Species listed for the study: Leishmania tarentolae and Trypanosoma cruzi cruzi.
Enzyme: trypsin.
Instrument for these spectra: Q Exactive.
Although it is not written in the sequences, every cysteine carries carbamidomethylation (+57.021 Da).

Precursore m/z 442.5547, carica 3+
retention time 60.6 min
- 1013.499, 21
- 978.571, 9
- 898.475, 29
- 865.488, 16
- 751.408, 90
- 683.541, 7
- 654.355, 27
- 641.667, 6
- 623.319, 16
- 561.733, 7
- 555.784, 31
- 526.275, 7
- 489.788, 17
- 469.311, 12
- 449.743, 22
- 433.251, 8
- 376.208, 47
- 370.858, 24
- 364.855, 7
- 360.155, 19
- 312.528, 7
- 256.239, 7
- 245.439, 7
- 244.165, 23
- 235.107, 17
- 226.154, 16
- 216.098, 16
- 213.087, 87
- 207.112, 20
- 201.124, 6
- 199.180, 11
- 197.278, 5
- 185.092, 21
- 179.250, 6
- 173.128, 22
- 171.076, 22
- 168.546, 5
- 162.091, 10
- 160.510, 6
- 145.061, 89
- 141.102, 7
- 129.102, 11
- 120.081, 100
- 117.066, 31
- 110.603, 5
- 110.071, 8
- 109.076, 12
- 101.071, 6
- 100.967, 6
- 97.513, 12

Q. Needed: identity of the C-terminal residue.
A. Residue: lysine (K).

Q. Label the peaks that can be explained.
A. 117.066 is a2 | 120.081 is imm F | 129.102 is y1-H2O | 145.061 is b2 | 185.092 is internal PS | 213.087 is internal PD | 216.098 is b3 | 360.155 is internal PDF | 370.858 is y9³⁺ | 376.208 is y6²⁺ | 449.743 is y7²⁺ | 555.784 is y9²⁺ | 654.355 is y5 | 751.408 is y6 | 898.475 is y7 | 1013.499 is y8

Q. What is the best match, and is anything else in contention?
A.
  SGAPDFPSTYRK	0.99